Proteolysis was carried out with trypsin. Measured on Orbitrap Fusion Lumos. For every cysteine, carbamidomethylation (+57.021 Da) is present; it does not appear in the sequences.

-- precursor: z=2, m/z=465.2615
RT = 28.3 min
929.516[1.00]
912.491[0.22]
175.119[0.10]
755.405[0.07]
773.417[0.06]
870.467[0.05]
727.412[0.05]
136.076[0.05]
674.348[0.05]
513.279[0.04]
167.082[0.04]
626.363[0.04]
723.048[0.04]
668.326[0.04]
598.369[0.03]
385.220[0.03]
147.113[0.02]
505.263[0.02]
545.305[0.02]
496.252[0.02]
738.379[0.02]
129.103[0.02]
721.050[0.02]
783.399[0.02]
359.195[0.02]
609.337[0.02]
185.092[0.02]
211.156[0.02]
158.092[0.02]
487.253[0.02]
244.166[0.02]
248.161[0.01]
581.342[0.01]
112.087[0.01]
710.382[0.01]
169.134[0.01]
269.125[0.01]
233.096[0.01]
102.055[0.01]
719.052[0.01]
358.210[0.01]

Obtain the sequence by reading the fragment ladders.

Precursor (2+) at m/z 465.2615: neutral mass 928.508 Da.

We read the y series from the C-terminus, starting from water plus a proton (19.018):
y1 175.119: +156.101 = R
y 545.305: +370.186 = a gap of unknown composition
y 674.348: +129.043 = E
y 773.417: +99.069 = V
Taking the last y ion from MH+ leaves 156.10 = R

b series (read from the N-terminus; start 1.007, a proton):
b 385.220: +384.213 = a gap of unknown composition
b 513.279: +128.059 = Q
b 626.363: +113.084 = L/I
b 755.405: +129.042 = E
MH+ - H2O - last b ion: 156.10 = R

The peptide comes out as RVEQLER, calculated mass 928.509 Da. Caveat: nothing in these steps tells L from I.

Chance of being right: 99%
Fragment assignments: 102.06 E immonium, 112.09 R-NH3 immonium, 158.09 y1-NH3, 175.12 y1, 385.22 b3, 496.25 b4-NH3, 513.28 b4, 545.31 y4, 598.37 a5, 609.34 b5-NH3, 626.36 b5, 674.35 y5, 727.41 a6, 738.38 b6-NH3, 755.41 b6, 773.42 y6, 929.52 p